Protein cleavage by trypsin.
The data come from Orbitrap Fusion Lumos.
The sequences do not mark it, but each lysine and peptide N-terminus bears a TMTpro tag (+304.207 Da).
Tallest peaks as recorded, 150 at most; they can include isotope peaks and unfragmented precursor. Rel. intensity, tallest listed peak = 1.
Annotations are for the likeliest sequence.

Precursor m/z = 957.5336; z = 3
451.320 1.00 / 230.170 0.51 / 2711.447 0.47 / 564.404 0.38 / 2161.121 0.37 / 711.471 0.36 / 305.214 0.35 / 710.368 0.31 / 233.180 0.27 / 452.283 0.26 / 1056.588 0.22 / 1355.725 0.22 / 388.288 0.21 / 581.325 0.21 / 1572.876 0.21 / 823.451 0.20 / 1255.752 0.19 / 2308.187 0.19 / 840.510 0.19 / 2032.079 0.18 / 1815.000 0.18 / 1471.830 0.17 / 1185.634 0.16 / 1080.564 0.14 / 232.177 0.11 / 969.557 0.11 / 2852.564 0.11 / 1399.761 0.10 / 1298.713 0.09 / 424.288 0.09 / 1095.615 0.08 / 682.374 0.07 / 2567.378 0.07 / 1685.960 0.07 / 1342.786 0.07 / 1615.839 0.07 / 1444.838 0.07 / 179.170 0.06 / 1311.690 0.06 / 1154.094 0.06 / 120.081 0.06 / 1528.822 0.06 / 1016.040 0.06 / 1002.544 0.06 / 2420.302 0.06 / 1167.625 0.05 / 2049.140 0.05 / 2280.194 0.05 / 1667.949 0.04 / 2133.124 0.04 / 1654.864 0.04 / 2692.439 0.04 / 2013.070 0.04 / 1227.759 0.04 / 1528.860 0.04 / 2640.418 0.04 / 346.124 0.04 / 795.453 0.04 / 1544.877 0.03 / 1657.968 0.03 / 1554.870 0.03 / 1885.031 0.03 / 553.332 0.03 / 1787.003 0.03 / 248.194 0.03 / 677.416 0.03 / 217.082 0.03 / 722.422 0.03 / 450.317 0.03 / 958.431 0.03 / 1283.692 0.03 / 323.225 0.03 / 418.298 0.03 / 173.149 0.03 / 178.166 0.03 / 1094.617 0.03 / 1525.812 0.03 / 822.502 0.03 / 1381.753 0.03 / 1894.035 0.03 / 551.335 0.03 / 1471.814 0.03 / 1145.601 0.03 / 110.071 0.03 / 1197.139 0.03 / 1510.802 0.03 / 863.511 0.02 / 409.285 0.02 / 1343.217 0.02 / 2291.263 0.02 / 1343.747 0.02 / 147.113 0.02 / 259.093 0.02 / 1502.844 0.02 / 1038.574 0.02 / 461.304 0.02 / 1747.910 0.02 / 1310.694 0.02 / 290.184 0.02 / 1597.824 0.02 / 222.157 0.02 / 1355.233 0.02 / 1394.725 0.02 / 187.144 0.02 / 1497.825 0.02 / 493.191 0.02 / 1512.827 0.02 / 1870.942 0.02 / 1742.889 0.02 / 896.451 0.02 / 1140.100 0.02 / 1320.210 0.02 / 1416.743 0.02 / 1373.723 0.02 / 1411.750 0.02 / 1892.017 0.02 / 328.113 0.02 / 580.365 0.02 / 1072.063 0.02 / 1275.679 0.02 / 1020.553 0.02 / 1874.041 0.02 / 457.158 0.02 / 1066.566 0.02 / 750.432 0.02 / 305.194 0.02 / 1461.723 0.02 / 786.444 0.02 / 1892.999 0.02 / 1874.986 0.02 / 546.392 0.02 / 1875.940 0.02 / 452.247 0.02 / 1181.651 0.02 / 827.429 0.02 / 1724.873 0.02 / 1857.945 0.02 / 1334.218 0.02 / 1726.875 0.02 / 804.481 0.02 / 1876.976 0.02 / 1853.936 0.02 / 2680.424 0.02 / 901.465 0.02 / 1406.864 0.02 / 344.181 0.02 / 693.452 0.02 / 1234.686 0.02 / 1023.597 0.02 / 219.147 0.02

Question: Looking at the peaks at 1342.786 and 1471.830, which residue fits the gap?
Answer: A difference of 129.044 is observed; it matches glutamate (E), residue mass 129.043.

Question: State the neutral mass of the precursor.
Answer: 2869.579 Da. Working: subtract the proton mass 1.00728 from the m/z, then multiply by 3.

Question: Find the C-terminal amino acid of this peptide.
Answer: Residue: lysine (K).

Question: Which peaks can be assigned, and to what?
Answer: y1 +K 451.32, y2 +L 564.40, y3 +F 711.47, y4 +E 840.51, y5 +E 969.56, y6 +S 1056.59, y7 +E 1185.63, y8 +L 1298.71, y9 +T 1399.76, y11 +SE 1615.84, b1 +F 452.28, b2 +E 581.33, b3 +E 710.37, b4 +L 823.45, b5 +K 1255.75, b6 +S 1342.79, b7 +E 1471.83, b8 +T 1572.88, b9 +L 1685.96, b10 +E 1815.00, b12²⁺ +SE 1016.04, b13²⁺ +E 1080.56, b14²⁺ +F 1154.09, y2-H2O 546.39, y4-H2O 822.50, y6-H2O 1038.57, y7-H2O 1167.63, y9-H2O 1381.75, y10-H2O 1510.80, y11-H2O 1597.82, b8-H2O 1554.87, b9-H2O 1667.95, b12-H2O 2013.07, a1 424.29, a2 553.33, a3 682.37, a4 795.45, a5 1227.76, a8 1544.88, a9 1657.97, a10 1787.00, SE internal 217.08, EE internal 259.09, ESE-H2O internal 328.11, ETL internal 344.18, ESE internal 346.12, SEEF internal 493.19, KSET internal 750.43, EELK internal 804.48, immonium F 120.08, tag ion 305.21

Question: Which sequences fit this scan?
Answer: FEELKSETLESEEFLK (0.99)